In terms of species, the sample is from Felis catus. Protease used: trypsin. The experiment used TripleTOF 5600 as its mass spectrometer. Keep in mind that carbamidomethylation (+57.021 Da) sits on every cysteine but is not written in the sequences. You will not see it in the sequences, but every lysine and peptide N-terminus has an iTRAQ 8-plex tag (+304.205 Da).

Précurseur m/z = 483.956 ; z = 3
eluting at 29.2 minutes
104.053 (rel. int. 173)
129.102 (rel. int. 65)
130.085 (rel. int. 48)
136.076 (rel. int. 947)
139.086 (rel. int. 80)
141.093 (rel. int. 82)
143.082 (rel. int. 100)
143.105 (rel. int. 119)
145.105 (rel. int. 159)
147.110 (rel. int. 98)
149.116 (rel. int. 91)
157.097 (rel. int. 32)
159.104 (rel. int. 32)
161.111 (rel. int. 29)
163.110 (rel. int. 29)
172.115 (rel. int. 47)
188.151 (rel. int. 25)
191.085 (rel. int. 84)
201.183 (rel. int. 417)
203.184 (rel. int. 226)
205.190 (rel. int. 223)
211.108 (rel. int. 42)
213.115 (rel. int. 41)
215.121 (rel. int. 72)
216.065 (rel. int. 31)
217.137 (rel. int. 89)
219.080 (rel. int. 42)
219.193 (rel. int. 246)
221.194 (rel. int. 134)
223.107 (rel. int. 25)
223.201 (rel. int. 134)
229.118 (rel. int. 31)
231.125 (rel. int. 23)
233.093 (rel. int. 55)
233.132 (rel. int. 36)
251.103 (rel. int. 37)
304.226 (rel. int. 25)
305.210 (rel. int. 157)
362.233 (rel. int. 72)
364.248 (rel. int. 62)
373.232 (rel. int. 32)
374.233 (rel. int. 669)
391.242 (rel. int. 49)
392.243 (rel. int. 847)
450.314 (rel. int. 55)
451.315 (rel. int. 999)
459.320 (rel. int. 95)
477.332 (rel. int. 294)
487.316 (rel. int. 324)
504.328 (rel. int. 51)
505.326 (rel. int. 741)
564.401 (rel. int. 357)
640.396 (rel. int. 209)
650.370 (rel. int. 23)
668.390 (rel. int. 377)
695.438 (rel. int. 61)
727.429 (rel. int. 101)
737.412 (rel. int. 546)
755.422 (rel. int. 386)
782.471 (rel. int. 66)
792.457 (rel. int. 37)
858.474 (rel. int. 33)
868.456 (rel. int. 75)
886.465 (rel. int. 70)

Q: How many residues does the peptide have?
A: It has 7 residues.

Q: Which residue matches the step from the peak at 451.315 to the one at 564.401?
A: Here the gap is 113.086, a match for leucine or isoleucine (L/I) with its residue mass of 113.084.

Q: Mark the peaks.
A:
451.315	y1
564.401	y2
695.438	y3
782.471	y4
392.243	b1
505.326	b2
668.390	b3
755.422	b4
886.465	b5
487.316	b2-H2O
737.412	b4-H2O
868.456	b5-H2O
364.248	a1
477.332	a2
640.396	a3
727.429	a4
191.085	internal SM-CO
219.080	internal SM
223.107	internal YS-CO
233.093	internal YS-H2O
251.103	internal YS
104.053	imm M
136.076	imm Y
305.210	intact tag

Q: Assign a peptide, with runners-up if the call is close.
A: SLYSMIK 0.99

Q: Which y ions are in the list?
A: y1, y2, y3 and y4.

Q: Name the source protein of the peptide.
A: Annexin (ANXA6, A0ABI7Y8N5), residues 367 to 373; number of other genes with the same peptide: 1.